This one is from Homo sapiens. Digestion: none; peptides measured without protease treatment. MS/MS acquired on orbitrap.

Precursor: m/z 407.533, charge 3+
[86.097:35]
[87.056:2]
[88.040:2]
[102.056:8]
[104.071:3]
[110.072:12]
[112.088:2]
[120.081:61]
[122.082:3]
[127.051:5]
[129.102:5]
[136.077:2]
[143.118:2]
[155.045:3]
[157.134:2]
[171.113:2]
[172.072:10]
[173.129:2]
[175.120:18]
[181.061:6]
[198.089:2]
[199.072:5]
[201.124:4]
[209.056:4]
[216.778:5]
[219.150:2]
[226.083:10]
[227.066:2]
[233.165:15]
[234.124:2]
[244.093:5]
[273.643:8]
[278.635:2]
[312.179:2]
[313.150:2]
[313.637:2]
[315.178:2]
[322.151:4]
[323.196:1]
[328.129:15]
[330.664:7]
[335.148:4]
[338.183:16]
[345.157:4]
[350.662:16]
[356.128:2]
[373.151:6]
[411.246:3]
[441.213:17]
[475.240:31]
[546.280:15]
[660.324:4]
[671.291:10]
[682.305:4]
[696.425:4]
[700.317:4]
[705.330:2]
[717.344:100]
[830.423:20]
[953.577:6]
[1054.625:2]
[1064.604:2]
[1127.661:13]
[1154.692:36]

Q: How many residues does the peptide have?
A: A total of 10 residues.

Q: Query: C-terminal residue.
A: Arginine, i.e. R.

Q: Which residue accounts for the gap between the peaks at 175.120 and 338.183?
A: The gap is 163.063, which matches tyrosine (Y), residue mass 163.063.

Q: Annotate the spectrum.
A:
- L/I immonium, 86.097
- N immonium, 87.056
- a(1), 102.056
- H immonium, 110.072
- R-NH3 immonium, 112.088
- F immonium, 120.081
- Y immonium, 136.077
- internal IG-CO, 143.118
- internal IG, 171.113
- internal GN, 172.072
- y(1), 175.120
- b(2)-H2O, 226.083
- b(2)-NH3, 227.066
- b(2), 244.093
- y(4)++, 273.643
- y(5)-NH3++, 322.151
- y(5)++, 330.664
- y(2), 338.183
- y(6)-NH3++, 350.662
- b(3)-H2O, 373.151
- y(3), 475.240
- y(4), 546.280
- y(5), 660.324
- y(6)-NH3, 700.317
- y(6), 717.344
- y(7), 830.423

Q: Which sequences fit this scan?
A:
- ENFIGNAHYR 0.99

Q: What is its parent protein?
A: Zinc finger protein 217 (ZNF217, O75362), residues 1033 to 1042.

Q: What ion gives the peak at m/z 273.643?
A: m/z 273.643 is due to y(4)++, that is, the last 4 residues (AHYR), charge 2+.

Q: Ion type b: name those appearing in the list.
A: b2.

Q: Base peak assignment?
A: The peak at m/z 717.344 comes from y(6), that is, the last 6 residues (GNAHYR), charge 1+.